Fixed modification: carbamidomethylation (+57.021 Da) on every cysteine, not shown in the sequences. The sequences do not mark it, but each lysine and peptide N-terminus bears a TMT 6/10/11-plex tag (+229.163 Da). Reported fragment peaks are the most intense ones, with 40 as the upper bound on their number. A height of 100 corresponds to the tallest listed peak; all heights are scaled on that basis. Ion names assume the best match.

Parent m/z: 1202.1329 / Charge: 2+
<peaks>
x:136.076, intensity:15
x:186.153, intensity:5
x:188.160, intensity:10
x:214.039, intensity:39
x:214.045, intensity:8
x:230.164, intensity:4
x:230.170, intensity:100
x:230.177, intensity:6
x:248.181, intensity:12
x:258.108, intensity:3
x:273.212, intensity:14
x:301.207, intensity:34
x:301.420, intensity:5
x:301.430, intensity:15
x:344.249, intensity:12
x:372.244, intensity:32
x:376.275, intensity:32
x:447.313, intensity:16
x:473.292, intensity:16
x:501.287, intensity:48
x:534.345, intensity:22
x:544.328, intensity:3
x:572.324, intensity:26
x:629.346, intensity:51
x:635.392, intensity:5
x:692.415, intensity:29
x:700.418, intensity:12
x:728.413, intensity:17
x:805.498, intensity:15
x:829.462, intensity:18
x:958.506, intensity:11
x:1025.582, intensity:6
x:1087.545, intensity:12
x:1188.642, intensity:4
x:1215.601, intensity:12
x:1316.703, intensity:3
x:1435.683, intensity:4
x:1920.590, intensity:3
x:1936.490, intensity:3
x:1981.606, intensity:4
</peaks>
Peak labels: 136.076 -> imm(Y), 230.170 -> cleaved tag, 258.108 -> int(EQ), 273.212 -> a1, 301.207 -> b1, 344.249 -> a2, 372.244 -> b2, 376.275 -> y1, 447.313 -> y2, 473.292 -> a3, 501.287 -> b3, 534.345 -> y3, 544.328 -> a4, 572.324 -> b4, 629.346 -> b5, 635.392 -> y4, 692.415 -> y5, 700.418 -> a6, 728.413 -> b6, 805.498 -> y6, 829.462 -> b7, 958.506 -> b8, 1025.582 -> y8, 1087.545 -> b9, 1188.642 -> y9, 1215.601 -> b10, 1316.703 -> y10, 1435.683 -> b12
Ranking:
1. AAEAGVTEEQYGYLGTSAK 0.99
Formula: C100[13C]8H169N23[15N]2O36
Mass error: +5.9 ppm
Explained intensity: 83%
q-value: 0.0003
Stretches of unproven order: none

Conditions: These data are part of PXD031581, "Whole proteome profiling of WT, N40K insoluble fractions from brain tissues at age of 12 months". The origin of the sample is Mus musculus. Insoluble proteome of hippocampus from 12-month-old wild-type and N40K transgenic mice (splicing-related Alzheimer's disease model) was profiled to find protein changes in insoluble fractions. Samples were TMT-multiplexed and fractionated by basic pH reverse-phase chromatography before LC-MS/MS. Conditions of this sample: run type: fraction series; material: hippocampus; time: 12 months of age; extract: RIPA-insoluble fraction (8 M urea, 2% SDS); tmt mix: wild type and N40K transgenic; fraction: 34. Proteins were digested with trypsin. Run on Q Exactive HF, fragmented with HCD.